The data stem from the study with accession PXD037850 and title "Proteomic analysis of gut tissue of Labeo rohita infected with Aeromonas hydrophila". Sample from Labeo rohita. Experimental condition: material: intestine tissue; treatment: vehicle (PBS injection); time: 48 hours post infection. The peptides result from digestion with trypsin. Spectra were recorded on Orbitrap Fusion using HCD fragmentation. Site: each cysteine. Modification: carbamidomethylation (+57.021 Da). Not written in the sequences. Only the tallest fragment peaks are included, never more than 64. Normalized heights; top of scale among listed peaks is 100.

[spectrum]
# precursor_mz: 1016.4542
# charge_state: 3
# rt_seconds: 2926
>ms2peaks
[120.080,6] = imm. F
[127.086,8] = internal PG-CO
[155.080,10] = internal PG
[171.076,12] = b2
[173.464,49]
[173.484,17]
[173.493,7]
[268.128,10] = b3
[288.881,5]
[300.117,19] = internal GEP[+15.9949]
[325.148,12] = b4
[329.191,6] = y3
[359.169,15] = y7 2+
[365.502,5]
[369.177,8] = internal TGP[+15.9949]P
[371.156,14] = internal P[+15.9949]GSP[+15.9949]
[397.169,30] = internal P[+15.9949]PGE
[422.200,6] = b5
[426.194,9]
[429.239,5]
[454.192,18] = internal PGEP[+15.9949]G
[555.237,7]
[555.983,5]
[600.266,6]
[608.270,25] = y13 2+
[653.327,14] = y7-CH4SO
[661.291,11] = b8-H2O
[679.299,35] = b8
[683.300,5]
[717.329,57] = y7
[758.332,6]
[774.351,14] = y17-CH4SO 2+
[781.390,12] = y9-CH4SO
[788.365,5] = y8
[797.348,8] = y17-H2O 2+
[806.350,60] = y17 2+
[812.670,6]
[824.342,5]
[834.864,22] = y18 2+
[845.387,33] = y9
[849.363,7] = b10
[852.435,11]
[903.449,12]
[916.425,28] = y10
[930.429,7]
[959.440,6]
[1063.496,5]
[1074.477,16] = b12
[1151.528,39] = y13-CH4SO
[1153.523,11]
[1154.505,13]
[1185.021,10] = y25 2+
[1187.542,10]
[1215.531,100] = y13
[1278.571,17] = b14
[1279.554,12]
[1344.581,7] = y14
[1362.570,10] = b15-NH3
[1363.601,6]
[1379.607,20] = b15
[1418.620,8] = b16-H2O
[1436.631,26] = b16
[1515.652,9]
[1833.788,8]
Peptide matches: {"GP[+15.9949]PGPP[+15.9949]GSP[+15.9949]GPQGFTGP[+15.9949]PGEP[+15.9949]GEAGAP[+15.9949]GAM[+15.9949]GPR": "70%"}
Neutral mass: 3046.341 Da